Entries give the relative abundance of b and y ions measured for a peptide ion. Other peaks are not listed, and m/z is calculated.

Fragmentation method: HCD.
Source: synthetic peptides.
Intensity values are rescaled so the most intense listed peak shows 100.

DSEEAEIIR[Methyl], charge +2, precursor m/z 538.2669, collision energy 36
189.135 / 45 y1
203.066 / 20 b2
302.219 / 27 y2
332.109 / 9 b3
415.303 / 45 y3
461.151 / 3 b4
544.345 / 51 y4
615.382 / 100 y5
744.425 / 79 y6
873.468 / 33 y7

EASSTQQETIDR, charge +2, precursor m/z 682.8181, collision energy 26
175.119 / 21 y1
201.087 / 28 b2
288.119 / 13 b3
290.146 / 41 y2
375.151 / 4 b4
381.193 / 1 y6++
403.230 / 28 y3
445.222 / 11 y7++
476.199 / 4 b5
495.746 / 22 y8++
504.278 / 60 y4
539.262 / 11 y9++
582.778 / 32 y10++
604.257 / 4 b6
618.297 / 5 y11++
633.320 / 62 y5
732.316 / 4 b7
761.379 / 100 y6
861.358 / 3 b8
889.437 / 75 y7
962.406 / 2 b9
990.485 / 53 y8
1077.517 / 39 y9
1164.549 / 44 y10

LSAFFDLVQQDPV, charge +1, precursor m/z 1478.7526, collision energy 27
215.139 / 48 y2
330.166 / 17 y3
419.229 / 12 b4
458.225 / 6 y4
566.297 / 22 b5
586.283 / 29 y5
681.324 / 100 b6
685.352 / 12 y6
794.408 / 67 b7
893.477 / 64 b8
1021.535 / 44 b9
1149.594 / 32 b10
1264.621 / 54 b11

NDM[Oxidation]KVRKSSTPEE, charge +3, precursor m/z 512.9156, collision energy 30
148.060 / 100 y1
230.077 / 11 b2
277.103 / 5 y2
374.156 / 30 y3
580.817 / 12 y10++
582.296 / 68 b10++
630.822 / 10 b11++
649.268 / 25 y6
654.335 / 13 y11++
695.343 / 74 b12++
711.848 / 6 y12++

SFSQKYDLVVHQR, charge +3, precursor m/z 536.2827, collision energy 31
175.119 / 9 y1
220.622 / 22 y3++
235.108 / 27 b2
270.156 / 22 y4++
303.178 / 18 y2
319.690 / 9 y5++
322.140 / 4 b3
376.232 / 12 y6++
428.695 / 4 b7++
433.746 / 3 y7++
440.236 / 71 y3
450.198 / 3 b4
485.237 / 3 b8++
515.277 / 11 y8++
534.772 / 2 b9++
539.305 / 100 y4
578.293 / 4 b5
579.325 / 29 y9++
638.373 / 29 y5
643.354 / 7 y10++
652.835 / 1 b11++
686.870 / 80 y11++
741.357 / 3 b6
751.457 / 10 y6
760.404 / 3 y12++
856.384 / 27 b7
866.484 / 13 y7
969.468 / 30 b8
1029.548 / 19 y8
1068.536 / 11 b9
1157.643 / 4 y9
1167.604 / 4 b10

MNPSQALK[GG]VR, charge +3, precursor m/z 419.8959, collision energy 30
175.119 / 31 y1
246.091 / 42 b2
258.666 / 4 y3++
274.187 / 50 y2
315.208 / 7 y4++
414.756 / 3 y6++
430.175 / 3 b4
458.272 / 4 y7++
506.799 / 51 y8++
516.325 / 100 y3
558.234 / 5 b5
563.820 / 4 y9++
629.271 / 12 b6
629.409 / 71 y4
700.446 / 74 y5
828.505 / 41 y6
915.537 / 65 y7

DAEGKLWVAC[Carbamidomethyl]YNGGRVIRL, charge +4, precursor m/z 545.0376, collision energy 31
132.102 / 6 y1
187.071 / 16 b2
316.114 / 3 b3
385.753 / 2 y7++
400.701 / 3 b7++
403.217 / 4 y10+++
426.896 / 4 y11+++
442.775 / 5 y8++
450.235 / 2 b8++
501.230 / 2 b5
524.307 / 23 y9++
602.338 / 5 y15+++
604.322 / 45 y10++
614.314 / 8 b6
621.345 / 22 y16+++
639.840 / 100 y11++
664.360 / 31 y17+++
688.039 / 4 y18+++
689.375 / 31 y12++
782.414 / 26 y13++
800.394 / 13 b7
838.956 / 12 y14++
899.462 / 3 b8

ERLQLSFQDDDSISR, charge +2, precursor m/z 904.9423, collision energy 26
175.119 / 21 y1
262.151 / 5 y2
286.151 / 9 b2
462.267 / 100 y4
527.294 / 3 b4
577.294 / 67 y5
640.378 / 4 b5
692.321 / 58 y6
727.410 / 3 b6
807.348 / 5 y7
840.421 / 71 y14++
874.478 / 9 b7
935.406 / 9 y8
1002.537 / 4 b8
1082.475 / 4 y9
1117.564 / 53 b9
1169.507 / 16 y10
1232.591 / 41 b10
1282.591 / 5 y11
1347.618 / 55 b11
1410.650 / 5 y12
1523.734 / 5 y13

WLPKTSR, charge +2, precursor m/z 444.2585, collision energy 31
175.119 / 14 y1
246.150 / 1 y4++
294.677 / 37 y5++
300.171 / 5 b2
351.219 / 4 y6++
363.199 / 11 y3
491.294 / 8 y4
588.346 / 100 y5
701.430 / 3 y6

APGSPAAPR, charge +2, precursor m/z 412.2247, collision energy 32
169.097 / 17 b2
175.119 / 3 y1
226.119 / 8 b3
256.153 / 26 y5++
272.172 / 6 y2
299.669 / 5 y6++
313.151 / 11 b4
343.209 / 8 y3
376.706 / 42 y8++
414.246 / 13 y4
511.299 / 100 y5
598.331 / 21 y6
655.352 / 82 y7
752.405 / 8 y8

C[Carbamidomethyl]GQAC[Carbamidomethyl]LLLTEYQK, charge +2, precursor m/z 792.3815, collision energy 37
147.113 / 15 y1
218.059 / 44 b2
275.171 / 20 y2
346.118 / 100 b3
417.155 / 31 b4
438.235 / 48 y3
567.277 / 25 y4
577.186 / 4 b5
668.325 / 46 y5
690.270 / 4 b6
712.366 / 5 y12++
781.409 / 36 y6
803.354 / 4 b7
894.493 / 25 y7
1007.577 / 12 y8
1167.608 / 12 y9
1238.645 / 11 y10

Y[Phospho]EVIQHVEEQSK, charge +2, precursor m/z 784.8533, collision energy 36
147.113 / 9 y1
234.145 / 23 y2
362.203 / 7 y3
373.080 / 100 b2
428.712 / 7 y7++
472.148 / 33 b3
491.246 / 11 y4
492.741 / 1 y8++
585.232 / 5 b4
598.817 / 5 y10++
620.289 / 27 y5
719.357 / 24 y6
850.349 / 13 b6
856.416 / 38 y7
949.418 / 9 b7
984.474 / 14 y8
1078.460 / 5 b8
1097.559 / 12 y9
1196.627 / 4 y10
1207.503 / 6 b9
1335.562 / 1 b10

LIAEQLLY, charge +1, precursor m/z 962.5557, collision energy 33
182.081 / 3 y1
227.175 / 52 b2
295.165 / 6 y2
298.213 / 30 b3
408.249 / 2 y3
427.255 / 32 b4
536.308 / 2 y4
555.314 / 100 b5
668.398 / 50 b6
781.482 / 4 b7

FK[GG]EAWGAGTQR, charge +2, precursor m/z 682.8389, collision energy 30
175.119 / 6 y1
303.178 / 3 y2
390.214 / 17 b2
404.225 / 2 y3
461.247 / 15 y4
519.256 / 19 b3
532.284 / 8 y5
589.305 / 59 y6
590.293 / 25 b4
609.305 / 13 y10++
775.385 / 52 y7
776.373 / 26 b5
833.394 / 2 b6
846.422 / 53 y8
904.431 / 2 b7
975.464 / 100 y9
1217.602 / 2 y10